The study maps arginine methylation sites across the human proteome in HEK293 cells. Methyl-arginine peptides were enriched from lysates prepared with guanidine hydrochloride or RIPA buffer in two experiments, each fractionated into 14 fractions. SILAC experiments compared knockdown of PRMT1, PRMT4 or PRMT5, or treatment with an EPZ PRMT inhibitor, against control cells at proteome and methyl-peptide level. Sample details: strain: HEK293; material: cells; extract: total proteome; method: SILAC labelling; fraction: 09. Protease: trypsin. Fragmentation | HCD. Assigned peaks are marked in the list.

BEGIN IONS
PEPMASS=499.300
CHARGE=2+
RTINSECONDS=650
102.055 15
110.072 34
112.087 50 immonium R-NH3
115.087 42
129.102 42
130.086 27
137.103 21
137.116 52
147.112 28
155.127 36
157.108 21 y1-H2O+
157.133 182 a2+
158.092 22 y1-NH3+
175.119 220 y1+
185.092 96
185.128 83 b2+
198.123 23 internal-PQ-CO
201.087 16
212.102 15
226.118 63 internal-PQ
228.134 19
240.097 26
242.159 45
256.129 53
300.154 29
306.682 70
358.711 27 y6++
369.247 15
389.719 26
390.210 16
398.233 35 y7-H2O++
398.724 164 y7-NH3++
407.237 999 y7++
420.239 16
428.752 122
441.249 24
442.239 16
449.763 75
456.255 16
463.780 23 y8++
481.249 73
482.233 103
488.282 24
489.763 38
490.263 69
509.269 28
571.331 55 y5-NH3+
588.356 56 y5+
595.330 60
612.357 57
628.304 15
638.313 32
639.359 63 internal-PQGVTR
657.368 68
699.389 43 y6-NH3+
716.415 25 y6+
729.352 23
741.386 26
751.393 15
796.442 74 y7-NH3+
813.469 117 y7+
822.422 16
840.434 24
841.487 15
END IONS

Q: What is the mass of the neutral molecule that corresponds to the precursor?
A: 996.585 Da, i.e. (m/z − 1.00728) × 2.

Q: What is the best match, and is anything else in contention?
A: {"AIPQGVTRR": "99%"}

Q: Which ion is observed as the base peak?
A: m/z 407.237 is y7++: the last 7 residues (PQGVTRR), charge 2+.

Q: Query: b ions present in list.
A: b2.